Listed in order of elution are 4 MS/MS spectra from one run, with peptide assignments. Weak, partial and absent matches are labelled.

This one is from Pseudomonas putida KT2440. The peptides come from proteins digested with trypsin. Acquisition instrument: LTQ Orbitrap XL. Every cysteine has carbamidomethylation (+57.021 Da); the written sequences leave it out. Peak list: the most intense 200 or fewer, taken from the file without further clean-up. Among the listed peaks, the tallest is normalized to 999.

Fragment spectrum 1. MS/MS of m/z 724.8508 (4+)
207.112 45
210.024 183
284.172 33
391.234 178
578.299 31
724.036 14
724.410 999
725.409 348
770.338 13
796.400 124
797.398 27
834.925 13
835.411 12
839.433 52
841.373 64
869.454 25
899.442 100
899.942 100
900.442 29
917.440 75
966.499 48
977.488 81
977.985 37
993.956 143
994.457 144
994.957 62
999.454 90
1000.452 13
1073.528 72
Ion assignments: 391.234 is y3 +PFK, 796.400 is y6 +NYQ, 966.499 is y8 +GI, 834.925 is y15^2, 899.442 is y16^2 +E, 977.488 is y18^2 +GV, 770.338 is b6, 841.373 is b7 +A, 999.454 is b9 +TG, 993.956 is b19^2, 797.398 is y6 iso1, 899.942 is y16^2 iso1, 900.442 is y16^2 iso2, 977.985 is y18^2 iso1, 994.457 is b19^2 iso1, 994.957 is b19^2 iso2, 1000.452 is b9 iso1
Match: FRSEYSATGVETDRASTAGINYQPFK selected as M+1
Confidence in the match: 90%
Not ruled out: none in contention
Monoisotopic mass: 2894.3835 Da | Explained intensity: 40% | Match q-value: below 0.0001 | Protein's organism: Pseudomonas putida

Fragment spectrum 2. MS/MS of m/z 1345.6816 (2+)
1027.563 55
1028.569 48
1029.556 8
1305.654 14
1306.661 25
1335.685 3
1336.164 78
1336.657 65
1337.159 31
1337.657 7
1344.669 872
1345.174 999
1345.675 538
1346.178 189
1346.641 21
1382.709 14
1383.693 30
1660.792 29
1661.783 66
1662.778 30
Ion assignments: 1027.563 is y9, 1305.654 is y11 +YD, 1383.693 is b13, 1661.783 is b15 +YD, 1335.685 is precursor-H2O^2, 1336.164 is precursor-NH3^2, 1344.669 is precursor^2, 1028.569 is y9 iso1, 1306.661 is y11 iso1, 1336.657 is precursor-NH3^2 iso1, 1337.159 is precursor-NH3^2 iso2, 1337.657 is precursor-NH3^2 iso3, 1345.174 is precursor^2 iso1, 1345.675 is precursor^2 iso2, 1346.178 is precursor^2 iso3, 1662.778 is b15 iso1
Match: RAELLNAQSGIDDYDNPGFVPLQR selected as M+2
Confidence in the match: 60%
Not ruled out: none in contention

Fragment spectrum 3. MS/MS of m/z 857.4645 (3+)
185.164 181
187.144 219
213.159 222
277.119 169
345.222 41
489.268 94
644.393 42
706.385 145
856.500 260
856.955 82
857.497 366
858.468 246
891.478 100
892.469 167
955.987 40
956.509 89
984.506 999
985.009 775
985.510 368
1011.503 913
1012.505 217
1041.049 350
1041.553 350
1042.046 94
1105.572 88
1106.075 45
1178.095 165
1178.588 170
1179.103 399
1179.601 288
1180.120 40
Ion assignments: 706.385 is y12^2, 891.478 is y15^2 +EQL, 955.987 is y16^2 +E, 984.506 is y17^2 +G, 1041.049 is y18^2 +I, 1105.572 is y19^2 +E, 1179.103 is y20^2 +F, 213.159 is b2 +LV, 489.268 is b4 +FE, 185.164 is a2, 277.119 is internal FE, 985.009 is y17^2 iso1, 985.510 is y17^2 iso2, 1041.553 is y18^2 iso1, 1042.046 is y18^2 iso2, 1106.075 is y19^2 iso1, 1179.601 is y20^2 iso1
Match: LVFEIGEEQLPEQAALEQLTRR selected as M+1
Confidence in the match: 90%
Not ruled out: none in contention
Monoisotopic mass: 2568.3548 Da | Explained intensity: 61% | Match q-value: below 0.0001 | Protein's organism: Pseudomonas putida

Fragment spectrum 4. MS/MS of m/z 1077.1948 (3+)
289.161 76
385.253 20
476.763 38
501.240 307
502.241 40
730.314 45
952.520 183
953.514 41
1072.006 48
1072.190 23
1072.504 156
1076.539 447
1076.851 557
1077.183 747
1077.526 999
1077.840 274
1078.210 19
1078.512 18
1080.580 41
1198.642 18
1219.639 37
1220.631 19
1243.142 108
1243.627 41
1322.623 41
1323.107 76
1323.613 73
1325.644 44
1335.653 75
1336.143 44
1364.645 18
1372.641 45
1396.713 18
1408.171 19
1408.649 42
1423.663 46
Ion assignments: 289.161 is y2 +NR, 501.240 is y4 +PD, 952.520 is y8, 476.763 is y8^2, 1080.580 is y10 +GA, 1325.644 is y13 +GGM, 1396.713 is y14 +A, 1335.653 is y26^2, 1423.663 is b14, 502.241 is y4 iso1, 1336.143 is y26^2 iso1
Match: QSGVMGGGLVFQFDPAQ[Deamidated]IAGGMGAPQLLPDNR
Confidence in the match: 60%
Not ruled out: QSGVMGGGLVFQFDPAQIAGGMGAPQLLPDNR selected as M+1 (prob. 20%); QSGVMGGGLVFQ[Deamidated]FDPAQIAGGMGAPQLLPDNR (prob. 10%)
Either deamidation, or the instrument picked a heavier isotope.
Protein's organism: Pseudomonas putida